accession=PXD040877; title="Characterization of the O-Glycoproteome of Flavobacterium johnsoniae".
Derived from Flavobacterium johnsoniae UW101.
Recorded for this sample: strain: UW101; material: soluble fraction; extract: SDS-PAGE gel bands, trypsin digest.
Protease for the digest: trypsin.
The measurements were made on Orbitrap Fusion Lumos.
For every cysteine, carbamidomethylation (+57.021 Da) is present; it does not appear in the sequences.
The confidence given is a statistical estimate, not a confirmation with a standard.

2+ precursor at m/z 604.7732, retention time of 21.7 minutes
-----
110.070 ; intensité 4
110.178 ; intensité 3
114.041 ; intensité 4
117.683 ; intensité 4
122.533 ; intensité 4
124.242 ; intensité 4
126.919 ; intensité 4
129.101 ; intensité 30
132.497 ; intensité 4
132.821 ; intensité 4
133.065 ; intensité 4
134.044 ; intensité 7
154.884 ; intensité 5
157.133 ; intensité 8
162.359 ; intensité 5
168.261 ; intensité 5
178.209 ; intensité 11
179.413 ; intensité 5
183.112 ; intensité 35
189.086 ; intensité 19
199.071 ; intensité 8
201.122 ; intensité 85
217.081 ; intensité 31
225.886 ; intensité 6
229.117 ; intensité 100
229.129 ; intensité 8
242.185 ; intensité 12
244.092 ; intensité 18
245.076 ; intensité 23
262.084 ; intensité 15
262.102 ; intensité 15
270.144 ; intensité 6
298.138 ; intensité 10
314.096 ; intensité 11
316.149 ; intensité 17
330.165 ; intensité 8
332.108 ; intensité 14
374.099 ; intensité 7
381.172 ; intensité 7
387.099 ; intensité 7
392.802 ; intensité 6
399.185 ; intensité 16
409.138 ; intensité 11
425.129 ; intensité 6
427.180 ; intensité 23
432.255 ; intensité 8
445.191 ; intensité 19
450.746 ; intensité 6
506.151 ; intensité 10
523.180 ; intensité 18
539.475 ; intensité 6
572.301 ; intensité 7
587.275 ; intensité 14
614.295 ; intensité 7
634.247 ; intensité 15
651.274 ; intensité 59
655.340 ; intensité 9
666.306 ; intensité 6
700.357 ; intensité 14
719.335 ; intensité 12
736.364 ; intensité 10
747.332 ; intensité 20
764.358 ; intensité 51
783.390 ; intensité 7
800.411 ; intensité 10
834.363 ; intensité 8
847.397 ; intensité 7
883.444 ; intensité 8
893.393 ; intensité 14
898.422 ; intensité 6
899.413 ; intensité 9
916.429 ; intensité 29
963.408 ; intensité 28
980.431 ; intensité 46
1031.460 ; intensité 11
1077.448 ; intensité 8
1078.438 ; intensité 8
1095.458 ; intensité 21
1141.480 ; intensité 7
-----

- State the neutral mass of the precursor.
  1207.532 Da, which is the difference m/z − 1.00728 multiplied by 2.

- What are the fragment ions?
  229.117	b2
201.122	a2
651.274	y5
764.358	y6
980.431	y8
217.081	int SE
916.429	y8-CH4SO
963.408	y8-NH3
427.180	b4-H2O
245.076	y2-NH3
1095.458	y9
747.332	y6-NH3
445.191	b4
189.086	int SE-CO
523.180	y4
244.092	y2-H2O
316.149	b3
634.247	y5-NH3
262.102	y2
262.084	int NM(+15.99)
587.275	y5-CH4SO
332.108	int DSE
893.393	y7
700.357	y6-CH4SO
242.185	int LK
1031.460	y9-CH4SO
314.096	int DSE-H2O
409.138	y3
298.138	b3-H2O
506.151	y4-NH3
800.411	b7
1078.438	y9-NH3
883.444	b8-CH4SO
1077.448	y9-H2O
199.071	int SE-H2O
330.165	int SEL
783.390	b7-NH3
134.044	y1

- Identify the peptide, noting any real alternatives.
  LDSELKNM(+15.99)QD [99%]

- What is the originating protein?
  Keratin, type II cytoskeletal 1 (KRT1, P04264, Homo sapiens), residues 252 to 261.

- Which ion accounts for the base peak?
  At m/z 229.117 the ion is b2, which denotes the first 2 residues (LD), charge 1+.

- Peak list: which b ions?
  b2, b3, b4 and b7.